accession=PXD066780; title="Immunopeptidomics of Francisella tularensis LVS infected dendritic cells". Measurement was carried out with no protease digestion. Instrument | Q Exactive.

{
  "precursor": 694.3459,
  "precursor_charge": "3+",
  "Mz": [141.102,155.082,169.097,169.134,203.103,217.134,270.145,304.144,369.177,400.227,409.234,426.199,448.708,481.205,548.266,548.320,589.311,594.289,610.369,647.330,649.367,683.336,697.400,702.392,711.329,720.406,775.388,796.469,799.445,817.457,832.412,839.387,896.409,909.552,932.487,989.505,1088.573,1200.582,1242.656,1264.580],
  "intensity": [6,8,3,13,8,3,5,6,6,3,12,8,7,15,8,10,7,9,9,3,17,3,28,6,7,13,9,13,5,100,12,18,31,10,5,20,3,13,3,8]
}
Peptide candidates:
#1 M(ox)RPFYQGPVGDPATYRLP | confident, 99%
Elemental formula: C95H141N25O26S
Calculated monoisotopic mass: 2080.0200 Da
Matched intensity: 76%
Cleavages seen: 12 of 17
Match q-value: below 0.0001
Fragment assignments: 141.10 internal PA-CO, 155.08 internal GP, 169.10 internal PA, 270.15 internal PAT, 304.14 b2, 369.18 internal PVGD, 400.23 y7-H2O^2, 409.23 y7^2, 448.71 b7^2, 548.27 b4, 548.32 y4, 589.31 internal PATYR, 647.33 b5-CH4SO, 649.37 y5, 683.34 a5, 702.39 y6-H2O, 711.33 b5, 720.41 y6, 775.39 b6-CH4SO, 799.45 y7-H2O, 817.46 y7, 832.41 y15-NH3^2, 839.39 b6, 896.41 b7, 932.49 y8, 989.51 y9, 1088.57 y10, 1200.58 b11-CH4SO, 1242.66 y12, 1264.58 b11